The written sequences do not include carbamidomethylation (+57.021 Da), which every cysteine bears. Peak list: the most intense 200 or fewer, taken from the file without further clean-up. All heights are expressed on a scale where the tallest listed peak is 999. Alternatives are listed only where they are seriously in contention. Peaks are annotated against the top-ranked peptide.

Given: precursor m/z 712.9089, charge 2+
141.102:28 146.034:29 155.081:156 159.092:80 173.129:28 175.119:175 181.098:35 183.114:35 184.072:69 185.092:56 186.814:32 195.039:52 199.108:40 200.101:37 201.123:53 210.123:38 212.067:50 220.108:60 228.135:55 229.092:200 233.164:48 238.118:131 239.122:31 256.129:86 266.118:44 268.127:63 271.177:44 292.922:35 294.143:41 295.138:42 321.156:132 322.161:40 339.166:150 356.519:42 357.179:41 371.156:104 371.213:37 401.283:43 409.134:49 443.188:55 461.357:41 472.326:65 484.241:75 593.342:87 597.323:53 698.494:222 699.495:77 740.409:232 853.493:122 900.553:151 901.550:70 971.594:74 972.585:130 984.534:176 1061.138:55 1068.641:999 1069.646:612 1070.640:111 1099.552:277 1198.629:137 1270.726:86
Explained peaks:
155.081,b2
175.119,y1
181.098,int PT-H2O
199.108,int PT
228.135,a3
238.118,b3-H2O
239.122,b3-H2O 13C
256.129,b3
271.177,y2-NH3
339.166,b4-H2O
357.179,b4
371.156,int PASD
401.283,y3
472.326,y4
484.241,int PASDL
597.323,int PASDLL
698.494,y6
699.495,y6 13C
900.553,y8
901.550,y8 13C
971.594,y9
1068.641,y10
1069.646,y10 13C
1070.640,y10 13C2
1270.726,y12
Plausible peptides:
- GPTTPASDLLALLR: confident, 99%
Elemental formula: C63H109N17O20 | Theoretical neutral mass: 1423.8035 Da | Matched intensity: 57% | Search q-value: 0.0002 | Organism: Madurella mycetomatis | Order not fixed by the main ion series: G1-P2, S7-D8

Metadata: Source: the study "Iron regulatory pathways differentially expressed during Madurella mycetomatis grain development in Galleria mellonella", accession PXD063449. Sample origin: Madurella mycetomatis. Conditions of this sample: strain: MM55; material: mycelia; treatment: iron limitation; time: 7 days; medium: iron-deplete yeast nitrogen base with glucose and glutamine, pH 6.5; extract: SDS lysate, FASP tryptic digest. Peptides were produced with trypsin as the protease. Instrument used: Q Exactive. Fragmentation used: HCD.